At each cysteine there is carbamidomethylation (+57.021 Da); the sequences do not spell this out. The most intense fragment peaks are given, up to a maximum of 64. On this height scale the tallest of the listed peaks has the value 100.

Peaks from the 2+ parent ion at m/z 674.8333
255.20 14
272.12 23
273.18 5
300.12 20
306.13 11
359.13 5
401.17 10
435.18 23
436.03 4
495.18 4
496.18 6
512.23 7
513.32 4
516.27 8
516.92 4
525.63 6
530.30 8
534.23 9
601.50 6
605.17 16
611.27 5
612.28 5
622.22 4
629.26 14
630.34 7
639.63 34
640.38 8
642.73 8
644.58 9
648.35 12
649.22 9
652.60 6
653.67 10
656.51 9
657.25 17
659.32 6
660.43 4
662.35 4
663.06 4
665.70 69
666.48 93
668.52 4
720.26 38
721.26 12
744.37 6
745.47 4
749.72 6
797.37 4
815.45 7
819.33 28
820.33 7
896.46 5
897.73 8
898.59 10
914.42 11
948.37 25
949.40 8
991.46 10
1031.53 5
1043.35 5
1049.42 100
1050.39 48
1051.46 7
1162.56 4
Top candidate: WLTEVDAVEMR
Certainty: very strong, 99%
Elemental formula: C59H93N15O19S | Precursor mass error: +2.0 ppm | Intensity explained: 60% | Cleavages seen: 9 of 10
Fragment annotation: {"306.13": "y2", "435.18": "y3", "534.23": "y4", "605.17": "y5", "720.26": "y6", "819.33": "y7", "948.37": "y8", "1049.42": "y9", "1162.56": "y10", "300.12": "b2", "401.17": "b3", "530.30": "b4", "629.26": "b5", "744.37": "b6", "815.45": "b7", "914.42": "b8", "1043.35": "b9", "512.23": "b4-H2O", "611.27": "b5-H2O", "797.37": "b7-H2O", "896.46": "b8-H2O", "272.12": "a2", "665.70": "parent-H2O²⁺", "436.03": "y3 iso1", "630.34": "b5 iso1", "721.26": "y6 iso1", "745.47": "b6 iso1", "820.33": "y7 iso1", "949.40": "y8 iso1", "1050.39": "y9 iso1"}

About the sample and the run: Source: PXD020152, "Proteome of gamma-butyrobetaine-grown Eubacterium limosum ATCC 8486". The sample was obtained from Eubacterium limosum. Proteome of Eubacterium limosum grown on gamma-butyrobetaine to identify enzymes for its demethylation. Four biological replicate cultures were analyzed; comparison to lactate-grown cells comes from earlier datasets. Conditions of this sample: strain: ATCC 8486; genome: CP019962.1; material: cells; treatment: gamma-butyrobetaine as growth substrate; dose: 50 mM; medium: defined anaerobic low salt medium. Protease: trypsin. Instrument | Orbitrap Fusion. Fragment masses are of low resolution, good to about 0.5 m/z.